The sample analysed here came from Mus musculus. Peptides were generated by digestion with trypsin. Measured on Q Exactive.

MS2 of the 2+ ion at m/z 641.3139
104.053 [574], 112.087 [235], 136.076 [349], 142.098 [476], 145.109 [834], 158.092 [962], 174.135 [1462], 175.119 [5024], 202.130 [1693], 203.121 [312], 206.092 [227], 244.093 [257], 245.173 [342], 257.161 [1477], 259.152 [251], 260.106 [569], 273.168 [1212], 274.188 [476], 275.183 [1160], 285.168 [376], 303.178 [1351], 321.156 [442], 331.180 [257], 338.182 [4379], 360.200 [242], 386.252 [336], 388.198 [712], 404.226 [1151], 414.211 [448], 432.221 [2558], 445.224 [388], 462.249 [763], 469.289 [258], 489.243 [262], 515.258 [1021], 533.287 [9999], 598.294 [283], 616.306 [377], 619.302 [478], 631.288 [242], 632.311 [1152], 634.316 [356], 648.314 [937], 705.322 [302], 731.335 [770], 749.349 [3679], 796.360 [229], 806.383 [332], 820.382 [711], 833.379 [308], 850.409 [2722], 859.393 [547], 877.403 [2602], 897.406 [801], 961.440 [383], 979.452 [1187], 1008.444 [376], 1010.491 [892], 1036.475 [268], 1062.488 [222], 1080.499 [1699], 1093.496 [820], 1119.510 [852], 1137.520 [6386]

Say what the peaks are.
175.119,y1 +R
274.188,y2 +V
462.249,y4 +GM
533.287,y5 +A
648.314,y6 +D
850.409,y8 +TT
979.452,y9 +E
1080.499,y10 +T
202.130,b1 +(+144.10)-G
303.178,b2 +T
432.221,b3 +E
634.316,b5 +TT
749.349,b6 +D
820.382,b7 +A
877.403,b8 +G
1008.444,b9 +M
158.092,y1-NH3
257.161,y2-NH3
388.198,y3-NH3
445.224,y4-NH3
631.288,y6-NH3
833.379,y8-NH3
961.440,y9-H2O
1062.488,y10-H2O
285.168,b2-H2O
414.211,b3-H2O
515.258,b4-H2O
616.306,b5-H2O
731.335,b6-H2O
859.393,b8-H2O
174.135,a1
275.183,a2
404.226,a3
632.311,prec-H2O^2
244.093,internal DAG
260.106,internal AGM
104.053,imm M
112.087,imm R-NH3
145.109,intact tag

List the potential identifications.
(+144.10)-GTETTDAGMVR - 99%

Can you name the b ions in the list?
b1, b2, b3, b5, b6, b7, b8 and b9.

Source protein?
A disintegrin and metallopeptidase domain 6B (Adam6b, Q6IMH7), residues 611 to 621.

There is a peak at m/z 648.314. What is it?
The signal at m/z 648.314 is annotated y6: the last 6 residues (DAGMVR), charge 1+.